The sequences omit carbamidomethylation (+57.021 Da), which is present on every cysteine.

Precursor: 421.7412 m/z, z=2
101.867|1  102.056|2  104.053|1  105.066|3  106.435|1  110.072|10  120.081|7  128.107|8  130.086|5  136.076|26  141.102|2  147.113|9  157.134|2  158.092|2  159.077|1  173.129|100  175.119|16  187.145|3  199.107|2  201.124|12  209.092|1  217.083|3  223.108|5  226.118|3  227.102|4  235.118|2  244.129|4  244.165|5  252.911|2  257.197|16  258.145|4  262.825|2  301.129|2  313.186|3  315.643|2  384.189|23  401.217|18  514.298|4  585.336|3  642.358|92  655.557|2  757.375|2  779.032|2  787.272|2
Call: SIGAIPER (secure)
Modified residues: none; Calculated monoisotopic mass: 841.4658 Da; Error: +2.5 ppm; Matched intensity: 68%; Bonds covered: 5 of 7; Observed mass: 841.468 Da
Annotation: 175.119 [y1] | 401.217 [y3] | 514.298 [y4] | 585.336 [y5] | 642.358 [y6] | 201.124 [b2] | 258.145 [b3] | 158.092 [y1-17] | 384.189 [y3-17] | 173.129 [a2] | 199.107 [int(PE-28)] | 209.092 [int(PE-18)] | 227.102 [int(PE)] | 102.056 [imm. E]

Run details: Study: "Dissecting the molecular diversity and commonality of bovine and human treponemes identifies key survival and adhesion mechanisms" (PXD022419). Conditions of this sample: organism: Treponema pedis; material: cell pellet. Digest: trypsin. MS/MS acquired on Q Exactive.